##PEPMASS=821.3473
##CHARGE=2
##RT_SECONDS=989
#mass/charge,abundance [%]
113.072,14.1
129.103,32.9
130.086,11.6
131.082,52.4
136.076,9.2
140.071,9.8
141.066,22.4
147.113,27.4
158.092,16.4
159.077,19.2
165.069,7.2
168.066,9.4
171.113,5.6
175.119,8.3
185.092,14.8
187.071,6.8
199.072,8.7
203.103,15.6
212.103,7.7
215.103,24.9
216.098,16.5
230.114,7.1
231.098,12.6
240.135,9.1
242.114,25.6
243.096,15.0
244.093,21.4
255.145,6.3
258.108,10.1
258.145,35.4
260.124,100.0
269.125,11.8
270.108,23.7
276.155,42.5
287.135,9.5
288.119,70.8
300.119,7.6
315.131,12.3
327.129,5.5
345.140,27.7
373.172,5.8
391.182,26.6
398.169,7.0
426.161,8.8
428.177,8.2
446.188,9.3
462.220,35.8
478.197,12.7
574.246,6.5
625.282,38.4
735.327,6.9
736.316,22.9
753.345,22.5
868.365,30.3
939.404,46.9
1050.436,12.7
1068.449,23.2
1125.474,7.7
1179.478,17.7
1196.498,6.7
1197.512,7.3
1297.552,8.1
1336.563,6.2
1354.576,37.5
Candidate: (+57.02)-TEGTQEADQYADEK (70%) / TE(+57.02)GTQEADQYADEK (5%)
Same sequence; the site is what is uncertain.
Neutral mass: 1640.680 Da
Labelled peaks, taking the likeliest candidate: {"147.113": "y1", "276.155": "y2", "391.182": "y3", "462.220": "y4", "625.282": "y5", "753.345": "y6", "868.365": "y7", "939.404": "y8", "1068.449": "y9", "1196.498": "y10", "1297.552": "y11", "1354.576": "y12", "159.077": "b1", "288.119": "b2", "345.140": "b3", "446.188": "b4", "574.246": "b5", "129.103": "y1-18", "130.086": "y1-17", "258.145": "y2-18", "373.172": "y3-18", "735.327": "y6-18", "736.316": "y6-17", "1050.436": "y9-18", "1179.478": "y10-17", "1336.563": "y12-18", "270.108": "b2-18", "327.129": "b3-18", "428.177": "b4-18", "131.082": "a1", "260.124": "a2", "187.071": "internal EG", "212.103": "internal TQ-18", "216.098": "internal DQ-28", "230.114": "internal TQ", "244.093": "internal DQ", "258.108": "internal QE", "269.125": "internal GTQ-18", "287.135": "internal GTQ", "315.131": "internal ADQ", "478.197": "internal ADQY", "136.076": "Imm-Y"}

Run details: The sample under study is from Homo sapiens. Sample conditions: run type: fraction series; strain: 143B osteosarcoma-derived cybrid; genotype: lacking mitochondrial MT-CO2 (Cox2); extract: blue-native gel slice, in-gel tryptic digest; fraction: 30. Cleavage enzyme: trypsin. Fragmentation was carried out by HCD, with Q Exactive as the instrument.